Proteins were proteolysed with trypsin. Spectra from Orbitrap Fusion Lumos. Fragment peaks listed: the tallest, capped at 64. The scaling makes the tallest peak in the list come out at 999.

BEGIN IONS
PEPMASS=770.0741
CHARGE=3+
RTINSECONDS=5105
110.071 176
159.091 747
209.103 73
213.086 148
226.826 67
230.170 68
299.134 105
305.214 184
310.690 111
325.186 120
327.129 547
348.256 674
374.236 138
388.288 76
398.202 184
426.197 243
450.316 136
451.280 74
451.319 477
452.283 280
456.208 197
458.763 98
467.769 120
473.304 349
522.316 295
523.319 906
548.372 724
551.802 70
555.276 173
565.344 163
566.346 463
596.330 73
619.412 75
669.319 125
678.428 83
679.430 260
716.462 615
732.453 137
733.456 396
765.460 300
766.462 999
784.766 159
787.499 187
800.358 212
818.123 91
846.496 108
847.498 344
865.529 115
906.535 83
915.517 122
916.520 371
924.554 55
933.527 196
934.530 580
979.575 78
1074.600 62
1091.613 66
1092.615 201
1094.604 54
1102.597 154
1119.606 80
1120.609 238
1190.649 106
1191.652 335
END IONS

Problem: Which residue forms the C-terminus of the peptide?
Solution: K = lysine.

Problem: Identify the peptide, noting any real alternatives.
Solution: [+304.2071]-C[+47.9847]VNMVADLWHAPAPK[+304.2071]
Estimated confidence: probable, 90%

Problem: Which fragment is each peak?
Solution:
| m/z | ion |
|---|---|
| 451.319 | y1+ |
| 548.372 | y2+ |
| 619.412 | y3+ |
| 716.462 | y4+ |
| 787.499 | y5+ |
| 924.554 | y6+ |
| 456.208 | b1+ |
| 555.276 | b2+ |
| 669.319 | b3+ |
| 800.358 | b4+ |
| 110.071 | imm. H |
| 159.091 | imm. W |
| 305.214 | whole tag |

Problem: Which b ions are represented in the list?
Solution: b1, b2, b3 and b4.

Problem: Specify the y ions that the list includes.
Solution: y1, y2, y3, y4, y5 and y6.

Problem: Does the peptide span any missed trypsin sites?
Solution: None.

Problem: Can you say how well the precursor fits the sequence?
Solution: Calculated m/z: 770.0740; error: +0.2 ppm.